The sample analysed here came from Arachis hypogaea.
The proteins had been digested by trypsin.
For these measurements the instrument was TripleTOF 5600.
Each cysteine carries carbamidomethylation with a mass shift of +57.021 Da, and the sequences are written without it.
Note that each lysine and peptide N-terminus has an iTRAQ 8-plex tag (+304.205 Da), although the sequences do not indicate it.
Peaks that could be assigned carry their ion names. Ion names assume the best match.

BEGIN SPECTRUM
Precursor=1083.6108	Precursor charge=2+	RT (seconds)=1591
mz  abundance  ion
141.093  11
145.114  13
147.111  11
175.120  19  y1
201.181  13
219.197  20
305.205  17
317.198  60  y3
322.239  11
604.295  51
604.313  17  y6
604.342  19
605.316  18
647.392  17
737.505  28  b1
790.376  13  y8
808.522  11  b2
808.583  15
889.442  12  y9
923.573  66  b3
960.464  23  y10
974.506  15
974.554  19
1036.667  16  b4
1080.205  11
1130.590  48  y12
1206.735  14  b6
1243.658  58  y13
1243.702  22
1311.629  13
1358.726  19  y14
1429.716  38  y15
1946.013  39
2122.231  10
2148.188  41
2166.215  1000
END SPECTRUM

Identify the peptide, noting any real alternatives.
KADIGIAVADATDAAR [very high]

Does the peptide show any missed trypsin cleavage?
Cleavage was missed after K1, for a total of 1.

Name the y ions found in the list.
y1, y3, y6, y8, y9, y10, y12, y13, y14 and y15.

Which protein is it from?
Plasma membrane ATPase (Ahy_B01g057026, A0A445B027), residues 602 to 617; it is shared, with other genes numbering 14.